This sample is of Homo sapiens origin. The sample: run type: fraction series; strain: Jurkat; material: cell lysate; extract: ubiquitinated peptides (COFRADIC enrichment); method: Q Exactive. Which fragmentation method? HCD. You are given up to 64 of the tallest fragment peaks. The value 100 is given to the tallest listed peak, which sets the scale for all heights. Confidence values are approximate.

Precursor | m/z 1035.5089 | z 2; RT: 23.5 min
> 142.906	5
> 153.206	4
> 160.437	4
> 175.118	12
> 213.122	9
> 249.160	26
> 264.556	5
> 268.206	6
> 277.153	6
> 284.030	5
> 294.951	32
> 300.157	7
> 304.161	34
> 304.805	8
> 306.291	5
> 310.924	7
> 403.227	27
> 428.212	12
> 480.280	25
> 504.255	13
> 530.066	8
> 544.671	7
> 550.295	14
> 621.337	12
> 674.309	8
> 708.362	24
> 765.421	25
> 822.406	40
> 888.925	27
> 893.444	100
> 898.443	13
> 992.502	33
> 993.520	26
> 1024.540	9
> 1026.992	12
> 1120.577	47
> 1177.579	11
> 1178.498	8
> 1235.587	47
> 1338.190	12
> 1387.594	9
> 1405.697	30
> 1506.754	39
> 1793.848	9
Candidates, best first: {"YITGETK[Acetyl]DQVANSAFVER": 0.98}
PTMs: acetylation on K7; Formula: C90H140N24O32; Share of listed intensity explained: 67%; Protein: Heat shock protein HSP 90-alpha (HSP90AA1, P07900); Order taken from the database: Y1-I2, T3-E5
Fragment ions: 175.118: y1, 249.160: a2, 277.153: b2, 304.161: y2, 403.227: y3, 550.295: y4, 621.337: y5, 708.362: y6, 822.406: y7, 888.925: y16-NH3^2, 893.444: y8, 992.502: y9, 1026.992: parent-NH3^2, 1120.577: y10, 1177.579: b10, 1235.587: y11, 1405.697: y12, 1506.754: y13, 1793.848: y16